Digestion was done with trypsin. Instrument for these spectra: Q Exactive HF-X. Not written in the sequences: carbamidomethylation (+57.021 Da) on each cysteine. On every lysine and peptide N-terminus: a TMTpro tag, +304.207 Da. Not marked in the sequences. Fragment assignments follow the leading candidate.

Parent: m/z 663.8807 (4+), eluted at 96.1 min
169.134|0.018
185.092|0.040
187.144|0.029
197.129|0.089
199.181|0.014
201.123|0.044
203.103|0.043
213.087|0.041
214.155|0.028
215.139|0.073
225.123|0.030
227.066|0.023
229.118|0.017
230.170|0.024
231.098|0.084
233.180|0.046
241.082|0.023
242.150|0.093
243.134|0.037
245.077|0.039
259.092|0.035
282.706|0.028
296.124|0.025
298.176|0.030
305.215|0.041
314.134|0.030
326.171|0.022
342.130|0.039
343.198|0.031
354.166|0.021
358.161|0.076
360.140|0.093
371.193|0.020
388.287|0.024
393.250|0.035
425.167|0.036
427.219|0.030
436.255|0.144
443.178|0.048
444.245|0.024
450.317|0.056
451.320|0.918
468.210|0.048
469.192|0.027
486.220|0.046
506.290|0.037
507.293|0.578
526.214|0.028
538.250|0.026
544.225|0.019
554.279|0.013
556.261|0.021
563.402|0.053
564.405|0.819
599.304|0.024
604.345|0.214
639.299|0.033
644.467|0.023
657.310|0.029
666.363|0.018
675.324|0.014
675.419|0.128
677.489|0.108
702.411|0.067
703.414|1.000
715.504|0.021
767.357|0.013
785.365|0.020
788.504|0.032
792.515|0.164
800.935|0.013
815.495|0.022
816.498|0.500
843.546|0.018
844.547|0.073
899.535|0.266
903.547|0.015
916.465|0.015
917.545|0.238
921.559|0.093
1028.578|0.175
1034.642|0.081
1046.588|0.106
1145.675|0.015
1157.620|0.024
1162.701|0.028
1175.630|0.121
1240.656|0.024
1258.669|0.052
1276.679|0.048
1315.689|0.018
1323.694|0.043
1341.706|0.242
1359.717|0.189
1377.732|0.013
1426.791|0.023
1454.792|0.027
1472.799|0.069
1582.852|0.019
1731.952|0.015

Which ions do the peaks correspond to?
y(1) +K = 451.320, y(2) +I = 564.405, y(2)++ = 282.706, y(3) +I = 677.489, y(4) +D = 792.515, y(5) +E = 921.559, y(6) +L = 1034.642, y(7) +Q = 1162.701, b(1) +M = 436.255, b(2) +A = 507.293, b(3) +P = 604.345, b(4) +V = 703.414, b(5) +I = 816.498, b(6) +T = 917.545, b(7) +E = 1046.588, b(8) +E = 1175.630, b(9) +T = 1276.679, b(10) +T = 1377.732, b(13) +LQL = 1731.952, y(5)-H2O = 903.547, y(7)-NH3 = 1145.675, b(6)-H2O = 899.535, b(7)-H2O = 1028.578, b(8)-H2O = 1157.620, b(9)-H2O = 1258.669, b(10)-H2O = 1359.717, b(11)-H2O = 1472.799, a(4) = 675.419, a(5) = 788.504, internal-PV-CO = 169.134, internal-TT-H2O = 185.092, internal-IT-CO = 187.144, internal-PV = 197.129, internal-DI-CO = 201.123, internal-TT = 203.103, internal-TE-H2O = 213.087, internal-LQ-CO = 214.155, internal-IT = 215.139, internal-LE-H2O = 225.123, internal-ED-H2O = 227.066, internal-DI = 229.118, internal-TE = 231.098, internal-EE-H2O = 241.082, internal-LQ = 242.150, internal-LE = 243.134, internal-ED = 245.077, internal-EE = 259.092, internal-TEE-H2O = 342.130, internal-TLQ = 343.198, internal-LED = 358.161, internal-TEE = 360.140, internal-QLE = 371.193, internal-TTLQ = 444.245, internal-QLED = 486.220, cleaved tag = 305.215

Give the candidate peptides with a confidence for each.
MAPVITEETTLQLEDIIK
Confidence in the match: secure, 99%

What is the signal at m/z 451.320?
m/z 451.320 corresponds to y(1), i.e. the last residue (K), charge 1+.

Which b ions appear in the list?
b1, b2, b3, b4, b5, b6, b7, b8, b9, b10 and b13.

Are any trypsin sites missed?
Missed sites: 0.